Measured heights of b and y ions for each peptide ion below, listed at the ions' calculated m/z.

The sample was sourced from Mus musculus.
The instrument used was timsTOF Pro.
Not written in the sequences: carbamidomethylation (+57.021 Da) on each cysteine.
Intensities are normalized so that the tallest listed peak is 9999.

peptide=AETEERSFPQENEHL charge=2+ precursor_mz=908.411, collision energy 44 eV
398.203 ... 7499 <y3>
512.246 ... 9999 <y4>
641.289 ... 5000 <y5>
716.321 ... 6430 <b6>
866.400 ... 8930 <y7>
950.421 ... 9462 <b8>
1100.501 ... 2322 <y9>

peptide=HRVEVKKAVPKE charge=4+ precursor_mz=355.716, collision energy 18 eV
373.208 ... 5205 <y3>
393.236 ... 6835 <b3>
439.272 ... 7348 <b7++>
472.277 ... 5000 <y4>
474.791 ... 9999 <b8++>
522.278 ... 7548 <b4>
524.325 ... 6225 <b9++>
543.314 ... 2856 <y5>
621.347 ... 6327 <b5>
749.442 ... 6225 <b6>

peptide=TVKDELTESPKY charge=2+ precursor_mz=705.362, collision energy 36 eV
407.229 ... 3261 <y3>
444.245 ... 9999 <b4>
686.372 ... 1087 <b6>
724.351 ... 9779 <y6>
787.420 ... 3586 <b7>
837.435 ... 1196 <y7>
916.462 ... 5219 <b8>
1003.494 ... 5654 <b9>
1081.505 ... 4565 <y9>

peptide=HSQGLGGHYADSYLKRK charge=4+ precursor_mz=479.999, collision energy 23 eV
303.214 ... 2702 <y2>
354.232 ... 3012 <y5++>
387.686 ... 1776 <b8++>
397.748 ... 9999 <y6++>
410.178 ... 3859 <b4>
431.309 ... 4401 <y3>
469.217 ... 4748 <b9++>
490.780 ... 2895 <y8++>
504.736 ... 2470 <b10++>
523.262 ... 1776 <b5>
544.393 ... 5483 <y4>
562.249 ... 3899 <b11++>
572.311 ... 6293 <y9++>
580.284 ... 348 <b6>
605.765 ... 3552 <b12++>
637.305 ... 5908 <b7>
640.841 ... 3281 <y10++>
669.352 ... 2741 <y11++>
687.297 ... 1969 <b13++>
697.862 ... 4480 <y12++>
707.456 ... 1467 <y5>
754.404 ... 2663 <y13++>
774.364 ... 2895 <b8>
782.915 ... 2162 <y14++>
794.488 ... 2741 <y6>
909.515 ... 1351 <y7>
980.552 ... 2973 <y8>

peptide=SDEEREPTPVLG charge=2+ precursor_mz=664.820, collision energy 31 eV
332.109 ... 2842 <b3>
385.245 ... 7690 <y4>
486.292 ... 1365 <y5>
583.345 ... 3037 <y6>
617.253 ... 2368 <b5>
746.295 ... 2116 <b6>
843.348 ... 1866 <b7>
868.489 ... 919 <y8>
944.396 ... 9999 <b8>
997.531 ... 1114 <y9>
1041.448 ... 334 <b9>